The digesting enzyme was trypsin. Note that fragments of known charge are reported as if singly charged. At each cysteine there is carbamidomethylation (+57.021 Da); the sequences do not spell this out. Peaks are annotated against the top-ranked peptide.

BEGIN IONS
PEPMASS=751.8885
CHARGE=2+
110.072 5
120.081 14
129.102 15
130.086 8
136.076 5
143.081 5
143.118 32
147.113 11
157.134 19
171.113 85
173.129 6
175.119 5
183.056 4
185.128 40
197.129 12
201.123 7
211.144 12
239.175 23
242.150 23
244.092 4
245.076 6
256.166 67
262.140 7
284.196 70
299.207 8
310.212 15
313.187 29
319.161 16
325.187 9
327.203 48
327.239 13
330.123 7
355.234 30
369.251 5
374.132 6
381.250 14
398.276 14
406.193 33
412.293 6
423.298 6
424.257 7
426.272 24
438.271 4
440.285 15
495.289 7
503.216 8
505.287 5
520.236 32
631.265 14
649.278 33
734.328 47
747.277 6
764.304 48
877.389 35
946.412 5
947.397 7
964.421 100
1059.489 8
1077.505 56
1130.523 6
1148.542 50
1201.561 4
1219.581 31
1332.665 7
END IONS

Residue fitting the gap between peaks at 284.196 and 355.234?
Observed 71.038, residue mass 71.037, matched to alanine (A).

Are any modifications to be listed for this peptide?
No, none to report.

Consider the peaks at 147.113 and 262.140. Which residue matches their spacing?
Subtraction gives 115.027, which matches the residue mass of aspartate (D) (115.027).

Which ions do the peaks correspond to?
ion	m/z
y1 +K	147.113
y2 +D	262.140
y3 +G	319.161
y4 +S	406.193
y5 +N	520.236
y6 +E	649.278
y7 +D	764.304
y8 +I	877.389
y9 +S	964.421
y10 +L	1077.505
y11 +A	1148.542
y12 +A	1219.581
y13 +L	1332.665
b2 +VA	171.113
b3 +L	284.196
b4 +A	355.234
b5 +A	426.272
y1-H2O	129.102
y1-NH3	130.086
y6-H2O	631.265
y7-NH3	747.277
y9-H2O	946.412
y9-NH3	947.397
y10-H2O	1059.489
y11-H2O	1130.523
y12-H2O	1201.561
a2	143.118
a4	327.239
a5	398.276
int. AA	143.081
int. AL-CO	157.134
int. LS-CO	173.129
int. AL	185.128
int. LS	201.123
int. EN	244.092
int. DE	245.076
int. ALA	256.166
int. ALAA	327.203
int. LAAL	369.251
int. NSGD	374.132

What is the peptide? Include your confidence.
VALAALSIDENSGDK
Chance of being right: 0.99

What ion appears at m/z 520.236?
m/z 520.236 is labelled y5, which refers to the last 5 residues (NSGDK), charge 1+.

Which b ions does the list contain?
b2, b3, b4 and b5.

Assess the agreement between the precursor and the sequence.
The m/z should be 751.8885 in theory, so the error is 0.0 ppm.